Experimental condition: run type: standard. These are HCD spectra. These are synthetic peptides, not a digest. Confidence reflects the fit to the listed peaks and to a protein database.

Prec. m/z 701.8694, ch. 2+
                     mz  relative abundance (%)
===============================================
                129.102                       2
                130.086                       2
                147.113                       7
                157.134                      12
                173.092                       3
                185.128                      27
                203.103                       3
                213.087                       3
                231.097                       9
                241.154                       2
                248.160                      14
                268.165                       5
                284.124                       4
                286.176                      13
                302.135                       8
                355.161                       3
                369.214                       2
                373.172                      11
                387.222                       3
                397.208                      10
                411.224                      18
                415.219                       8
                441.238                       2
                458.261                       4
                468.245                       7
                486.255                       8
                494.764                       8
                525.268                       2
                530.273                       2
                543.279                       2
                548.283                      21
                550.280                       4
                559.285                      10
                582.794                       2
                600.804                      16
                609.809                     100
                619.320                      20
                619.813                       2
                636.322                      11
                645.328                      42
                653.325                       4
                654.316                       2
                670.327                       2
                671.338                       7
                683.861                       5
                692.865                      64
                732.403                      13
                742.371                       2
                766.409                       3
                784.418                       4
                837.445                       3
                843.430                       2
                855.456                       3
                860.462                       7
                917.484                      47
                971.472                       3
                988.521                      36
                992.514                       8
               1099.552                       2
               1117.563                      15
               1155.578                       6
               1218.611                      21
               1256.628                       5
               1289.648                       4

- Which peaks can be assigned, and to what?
  129.102,y1-H2O
130.086,y1-NH3
147.113,y1
157.134,a2
173.092,AT internal
185.128,b2
203.103,TE-CO internal
213.087,TE-H2O internal
231.097,TE internal
248.160,y2
268.165,b3-H2O
284.124,ATE-H2O internal
286.176,b3
302.135,ATE internal
373.172,ATEA internal
387.222,a4
397.208,b4-H2O
411.224,y3
415.219,b4
458.261,a5
468.245,b5-H2O
486.255,b5
494.764,y9^2
525.268,b6-H2O
530.273,y4-H2O
543.279,b6
548.283,y4
550.280,y10-H2O^2
559.285,y10^2
600.804,y11-H2O^2
609.809,y11^2
619.320,y5
619.813,b12-H2O^2
636.322,y12-H2O^2
645.328,y12^2
653.325,b7-H2O
671.338,b7
692.865,precursor-H2O^2
732.403,y6
766.409,b8-H2O
784.418,b8
837.445,b9-H2O
843.430,y7-NH3
855.456,b9
860.462,y7
917.484,y8
988.521,y9
992.514,b10
1099.552,y10-H2O
1117.563,y10
1155.578,b11
1218.611,y11
1256.628,b12
1289.648,y12

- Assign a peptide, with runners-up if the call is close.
  IATEAGQLAHYTK, probability 99%